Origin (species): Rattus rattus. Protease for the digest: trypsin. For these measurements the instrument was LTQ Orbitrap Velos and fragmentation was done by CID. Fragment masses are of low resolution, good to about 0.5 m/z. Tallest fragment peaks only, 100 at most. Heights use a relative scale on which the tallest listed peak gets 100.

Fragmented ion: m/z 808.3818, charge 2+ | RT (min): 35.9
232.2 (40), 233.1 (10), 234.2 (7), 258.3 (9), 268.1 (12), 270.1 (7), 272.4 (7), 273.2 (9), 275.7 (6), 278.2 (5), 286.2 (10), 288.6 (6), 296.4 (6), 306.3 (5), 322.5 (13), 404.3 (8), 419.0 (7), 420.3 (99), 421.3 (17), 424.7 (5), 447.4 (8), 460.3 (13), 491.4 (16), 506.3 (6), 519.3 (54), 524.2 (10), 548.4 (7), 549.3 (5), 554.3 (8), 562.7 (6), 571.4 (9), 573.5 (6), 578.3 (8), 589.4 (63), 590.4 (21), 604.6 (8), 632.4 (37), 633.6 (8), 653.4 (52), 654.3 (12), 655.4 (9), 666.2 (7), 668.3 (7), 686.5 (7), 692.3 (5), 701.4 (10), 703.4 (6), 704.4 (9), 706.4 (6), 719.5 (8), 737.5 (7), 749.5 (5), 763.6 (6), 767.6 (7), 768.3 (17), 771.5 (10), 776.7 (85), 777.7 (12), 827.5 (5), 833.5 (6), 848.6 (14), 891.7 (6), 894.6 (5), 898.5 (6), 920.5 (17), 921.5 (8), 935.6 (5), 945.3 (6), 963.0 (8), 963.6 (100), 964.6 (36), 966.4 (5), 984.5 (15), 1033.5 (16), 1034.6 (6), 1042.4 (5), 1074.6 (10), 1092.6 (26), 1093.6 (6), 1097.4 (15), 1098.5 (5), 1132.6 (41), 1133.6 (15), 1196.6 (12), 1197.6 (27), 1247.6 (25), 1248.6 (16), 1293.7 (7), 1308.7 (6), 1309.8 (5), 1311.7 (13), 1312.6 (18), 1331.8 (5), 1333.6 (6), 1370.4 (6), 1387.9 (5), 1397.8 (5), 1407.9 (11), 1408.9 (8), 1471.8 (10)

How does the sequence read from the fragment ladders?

The 2+ precursor at m/z 808.3818 corresponds to a neutral mass of 1614.749 Da.

y ladder, read from the C-terminal end, beginning with water plus a proton (19.018):
y ion 524.2: +505.2 = an unassigned stretch
y ion 653.4: +129.2 = E
y ion 768.3: +114.9 = D
y ion 984.5: +216.2 = tentatively D + T, or E + S, order unknown
y ion 1097.4: +112.9 = L/I
y ion 1196.6: +99.2 = V
The gap from the last y ion to the whole peptide (MH+) is 419.2, which corresponds to D with the terminal +304.21

b-ion ladder, read starting at the N-terminus, from a single proton (1.007):
b1 420.3: +419.3 = D with the terminal +304.21
b2 519.3: +99.0 = V
b3 632.4: +113.1 = L/I
b4 719.5: +87.1 = S
b5 848.6: +129.1 = E
b6 963.6: +115.0 = D
b7 1092.6: +129.0 = E
The whole peptide (MH+ - H2O) lies 505.1 above the last b ion, matching an unassigned stretch

What the steps support is (+304.21)-DVLSEDE[505.2]; they leave the rest open. L is written for L/I.

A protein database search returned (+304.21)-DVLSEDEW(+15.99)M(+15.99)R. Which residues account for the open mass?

- W(+15.99)M(+15.99)R: calculated 505.211, observed 505.2
Total: 1614.750 Da calculated, 1614.749 Da from the precursor.

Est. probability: 90%
Interpreted peaks: b6 = 963.6; b1 = 420.3; b2 = 519.3; y4 = 653.4; b3 = 632.4; b6 M+1 = 964.6; b7 = 1092.6; b1 M+1 = 421.3; y5 = 768.3; a2 = 491.4; y8 = 1097.4; y7 = 984.5; b5 = 848.6; y4 M+1 = 654.3; y9 = 1196.6; y3 = 524.2; b7-H2O = 1074.6; b4-H2O = 701.4; b3 M+1 = 633.6; b4 = 719.5; y3-H2O = 506.3; b7 M+1 = 1093.6; y7-H2O = 966.4; y8 M+1 = 1098.5; a6 = 935.6